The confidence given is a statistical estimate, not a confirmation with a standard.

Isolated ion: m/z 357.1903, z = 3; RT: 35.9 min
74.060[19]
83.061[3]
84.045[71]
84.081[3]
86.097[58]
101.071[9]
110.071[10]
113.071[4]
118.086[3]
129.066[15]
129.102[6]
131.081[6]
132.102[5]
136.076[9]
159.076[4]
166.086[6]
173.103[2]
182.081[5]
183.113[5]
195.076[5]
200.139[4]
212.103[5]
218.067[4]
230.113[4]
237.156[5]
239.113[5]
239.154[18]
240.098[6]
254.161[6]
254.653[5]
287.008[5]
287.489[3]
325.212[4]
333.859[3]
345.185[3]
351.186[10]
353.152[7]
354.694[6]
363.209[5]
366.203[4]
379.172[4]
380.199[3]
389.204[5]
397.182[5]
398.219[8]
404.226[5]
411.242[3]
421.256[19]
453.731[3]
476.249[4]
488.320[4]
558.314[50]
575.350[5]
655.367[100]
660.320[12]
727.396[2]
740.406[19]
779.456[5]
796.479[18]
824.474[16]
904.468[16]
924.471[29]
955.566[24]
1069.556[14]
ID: QQGTPHRVF
Match probability: 0.99
Mods: none
Monoisotopic mass: 1068.5465 Da
Precursor mass error: +2.4 ppm
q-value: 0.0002
Observed mass: 1068.549 Da
Order not fixed by the main ion series: Q1-T4, R7-V8
Peaks accounted for:
74.060[19] immonium T
83.061[3] unassigned
84.045[71] immonium Q-NH3
84.081[3] unassigned
86.097[58] unassigned
101.071[9] a1
110.071[10] immonium H
113.071[4] unassigned
118.086[3] unassigned
129.066[15] unassigned
129.102[6] unassigned
131.081[6] unassigned
132.102[5] unassigned
136.076[9] unassigned
159.076[4] unassigned
166.086[6] y1
173.103[2] unassigned
182.081[5] unassigned
183.113[5] unassigned
195.076[5] unassigned
200.139[4] unassigned
212.103[5] unassigned
218.067[4] unassigned
230.113[4] unassigned
237.156[5] unassigned
239.113[5] b2-H2O
239.154[18] unassigned
240.098[6] b2-NH3
254.161[6] unassigned
254.653[5] unassigned
287.008[5] unassigned
287.489[3] unassigned
325.212[4] unassigned
333.859[3] unassigned
345.185[3] unassigned
351.186[10] precursor-H2O+++
353.152[7] unassigned
354.694[6] unassigned
363.209[5] unassigned
366.203[4] unassigned
379.172[4] unassigned
380.199[3] unassigned
389.204[5] unassigned
397.182[5] b4-H2O
398.219[8] y7-H2O++
404.226[5] y3-NH3
411.242[3] unassigned
421.256[19] y3
453.731[3] unassigned
476.249[4] unassigned
488.320[4] unassigned
558.314[50] y4
575.350[5] unassigned
655.367[100] y5
660.320[12] unassigned
727.396[2] unassigned
740.406[19] unassigned
779.456[5] unassigned
796.479[18] unassigned
824.474[16] unassigned
904.468[16] b8
924.471[29] y8-NH3
955.566[24] unassigned
1069.556[14] precursor

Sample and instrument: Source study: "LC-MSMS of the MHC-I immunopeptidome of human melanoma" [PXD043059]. The sample analysed here came from Homo sapiens. Sample conditions: extract: MHC class I immunoprecipitated peptides. The peptides under study were measured in the absence of a protease digestion step. Spectra from orbitrap.